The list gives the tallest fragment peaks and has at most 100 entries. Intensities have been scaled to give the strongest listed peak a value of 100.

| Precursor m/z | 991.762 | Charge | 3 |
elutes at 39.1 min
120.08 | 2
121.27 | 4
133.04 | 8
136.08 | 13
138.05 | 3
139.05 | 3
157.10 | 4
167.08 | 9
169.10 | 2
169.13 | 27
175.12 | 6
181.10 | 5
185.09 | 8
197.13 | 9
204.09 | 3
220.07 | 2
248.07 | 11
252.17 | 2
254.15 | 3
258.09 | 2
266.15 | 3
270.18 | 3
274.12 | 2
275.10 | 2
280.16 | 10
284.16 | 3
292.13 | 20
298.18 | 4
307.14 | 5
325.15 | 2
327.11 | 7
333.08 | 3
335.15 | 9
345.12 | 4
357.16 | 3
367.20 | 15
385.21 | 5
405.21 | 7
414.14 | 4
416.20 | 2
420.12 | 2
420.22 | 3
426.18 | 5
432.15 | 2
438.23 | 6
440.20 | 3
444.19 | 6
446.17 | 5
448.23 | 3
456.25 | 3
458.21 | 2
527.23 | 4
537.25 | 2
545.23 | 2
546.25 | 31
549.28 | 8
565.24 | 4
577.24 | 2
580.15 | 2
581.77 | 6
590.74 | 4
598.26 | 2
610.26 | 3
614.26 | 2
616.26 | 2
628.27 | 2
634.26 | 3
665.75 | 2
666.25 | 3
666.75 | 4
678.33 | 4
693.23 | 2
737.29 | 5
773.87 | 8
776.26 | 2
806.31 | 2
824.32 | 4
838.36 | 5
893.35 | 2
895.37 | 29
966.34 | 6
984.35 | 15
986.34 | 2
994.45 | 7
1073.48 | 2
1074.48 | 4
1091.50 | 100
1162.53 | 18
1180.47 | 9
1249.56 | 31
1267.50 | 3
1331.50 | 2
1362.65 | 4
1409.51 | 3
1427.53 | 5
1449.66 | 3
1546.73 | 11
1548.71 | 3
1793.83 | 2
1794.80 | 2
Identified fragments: y1 +R = 175.12 | y2 +C(+57.02) = 335.15 | y3 +I = 448.23 | y4 +T = 549.28 | y5 +E = 678.33 | y6 +C(+57.02) = 838.36 | y7 +G = 895.37 | y8 +V = 994.45 | y9 +P = 1091.50 | y9++ = 546.25 | y10 +A = 1162.53 | y10++ = 581.77 | y11 +S = 1249.56 | y12 +L = 1362.65 | y14 +PS = 1546.73 | y14++ = 773.87 | b2 +YQ = 292.13 | b3 +L = 405.21 | b4 +C(+57.02) = 565.24 | b6 +GD = 737.29 | b7 +S = 824.32 | b8 +C(+57.02) = 984.35 | b10 +PV = 1180.47 | b11 +S = 1267.50 | b12 +C(+57.02) = 1427.53 | y9-H2O = 1073.48 | y9-NH3 = 1074.48 | y9-H2O++ = 537.25 | b2-H2O = 274.12 | b2-NH3 = 275.10 | b7-H2O = 806.31 | b8-H2O = 966.34 | VG internal = 157.10 | PS-H2O internal = 167.08 | AP internal = 169.10 | PV-CO internal = 169.13 | PS internal = 185.09 | PV internal = 197.13 | SC(+57.02)-CO internal = 220.07 | SC(+57.02) internal = 248.07 | PVG internal = 254.15 | C(+57.02)P internal = 258.09 | PVS-H2O internal = 266.15 | PSL-H2O internal = 280.16 | PVS internal = 284.16 | PSL internal = 298.18 | SC(+57.02)P-H2O internal = 327.11 | C(+57.02)GD internal = 333.08 | SC(+57.02)P internal = 345.12 | C(+57.02)PV internal = 357.16 | PSLS internal = 385.21 | C(+57.02)GDS internal = 420.12 | SC(+57.02)PS internal = 432.15 | SC(+57.02)PV internal = 444.19 | LC(+57.02)GD internal = 446.17 | PSLSA internal = 456.25 | C(+57.02)PSL internal = 458.21 | PVSC(+57.02)PS internal = 628.27 | imm. C(cam) = 133.04 | imm. Y = 136.08
Peptide matches: {"YQLC(+57.02)GDSC(+57.02)PVSC(+57.02)PSLSAPVGC(+57.02)ETIC(+57.02)R": "very strong, 99%"}
Modified residues: carbamidomethylation on C4, carbamidomethylation on C8, carbamidomethylation on C12, carbamidomethylation on C21 and carbamidomethylation on C25 | Theoretical neutral mass: 2972.2595 Da | Backbone bonds with an ion: 21 of 25 | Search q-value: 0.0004 | Measured neutral mass: 2972.264 Da | Residues the ladder does not order: Y1-Q2, G5-D6, P9-V10, P13-S14

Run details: The specimen is from Mus musculus. Experimental condition: material: prostate tissue small extracellular vesicles; extract: ultracentrifugation with iodixanol density cushion. Peptides were generated by digestion with trypsin. The mass spectrometer used was Q Exactive HF, with HCD as the fragmentation method.